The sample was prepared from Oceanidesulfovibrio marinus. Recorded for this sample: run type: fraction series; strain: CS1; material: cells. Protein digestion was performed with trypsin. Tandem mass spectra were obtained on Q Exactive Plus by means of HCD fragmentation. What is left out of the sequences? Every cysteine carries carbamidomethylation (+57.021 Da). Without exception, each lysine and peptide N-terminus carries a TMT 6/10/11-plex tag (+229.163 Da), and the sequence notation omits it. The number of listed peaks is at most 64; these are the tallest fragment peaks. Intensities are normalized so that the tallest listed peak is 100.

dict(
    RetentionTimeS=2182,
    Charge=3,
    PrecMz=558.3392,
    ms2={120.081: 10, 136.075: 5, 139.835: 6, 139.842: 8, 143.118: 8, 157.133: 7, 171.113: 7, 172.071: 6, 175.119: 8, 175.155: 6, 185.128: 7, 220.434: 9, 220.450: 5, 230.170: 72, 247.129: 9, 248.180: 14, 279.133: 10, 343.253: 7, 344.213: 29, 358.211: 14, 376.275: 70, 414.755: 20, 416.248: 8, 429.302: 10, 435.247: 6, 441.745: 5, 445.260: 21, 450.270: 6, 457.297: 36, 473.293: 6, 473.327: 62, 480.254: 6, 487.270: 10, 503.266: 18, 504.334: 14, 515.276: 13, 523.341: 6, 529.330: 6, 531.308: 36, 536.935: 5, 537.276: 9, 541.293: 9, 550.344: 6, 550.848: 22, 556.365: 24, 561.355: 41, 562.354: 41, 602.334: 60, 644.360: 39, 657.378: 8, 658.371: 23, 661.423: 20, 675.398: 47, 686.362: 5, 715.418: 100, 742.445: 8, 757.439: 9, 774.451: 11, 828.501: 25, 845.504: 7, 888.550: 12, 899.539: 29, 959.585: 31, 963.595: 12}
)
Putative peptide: TGDVILAVNGQK, 0.99
Share of listed intensity explained: 43% | Cleavages seen: 9 of 11 | Residues whose order the peaks leave open: T1-D3
Peak annotations: 376.275 is y1; 504.334 is y2; 561.355 is y3; 675.398 is y4; 845.504 is y6; 503.266 is b3; 602.334 is b4; 715.418 is b5; 828.501 is b6; 899.539 is b7; 658.371 is y4-17; 757.439 is y5-17; 230.170 is cleaved tag